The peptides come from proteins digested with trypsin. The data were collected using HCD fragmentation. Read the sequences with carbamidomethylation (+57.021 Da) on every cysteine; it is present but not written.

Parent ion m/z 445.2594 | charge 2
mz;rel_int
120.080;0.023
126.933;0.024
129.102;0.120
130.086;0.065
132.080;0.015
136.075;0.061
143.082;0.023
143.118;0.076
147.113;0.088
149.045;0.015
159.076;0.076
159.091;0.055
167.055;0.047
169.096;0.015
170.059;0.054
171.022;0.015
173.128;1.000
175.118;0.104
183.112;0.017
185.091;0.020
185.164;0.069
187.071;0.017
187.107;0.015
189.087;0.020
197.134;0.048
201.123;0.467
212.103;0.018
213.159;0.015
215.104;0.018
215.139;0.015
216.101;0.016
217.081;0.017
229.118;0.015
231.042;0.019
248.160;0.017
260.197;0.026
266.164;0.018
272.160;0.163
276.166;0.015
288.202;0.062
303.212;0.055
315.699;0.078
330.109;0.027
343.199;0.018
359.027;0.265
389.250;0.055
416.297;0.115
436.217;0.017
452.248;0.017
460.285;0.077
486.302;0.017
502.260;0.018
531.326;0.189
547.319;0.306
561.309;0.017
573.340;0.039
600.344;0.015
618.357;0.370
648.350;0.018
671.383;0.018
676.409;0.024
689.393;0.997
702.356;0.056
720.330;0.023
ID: SLAASALTR
Certainty: firm, 99%
Monoisotopic mass: 888.5029 Da
Precursor mass error: +1.5 ppm
Intensity explained: 64%
Cleavages seen: 7 of 8
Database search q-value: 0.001
Observed mass: 888.504 Da
Order not fixed by the main ion series: S1-L2
Marked peaks:
143.082 → internal-AA
159.076 → internal-AS
173.128 → a2
175.118 → y1
183.112 → b2-H2O
201.123 → b2
215.139 → internal-LT
272.160 → b3
276.166 → y2
343.199 → b4
389.250 → y3
460.285 → y4
547.319 → y5
600.344 → y6-H2O
618.357 → y6
671.383 → y7-H2O
689.393 → y7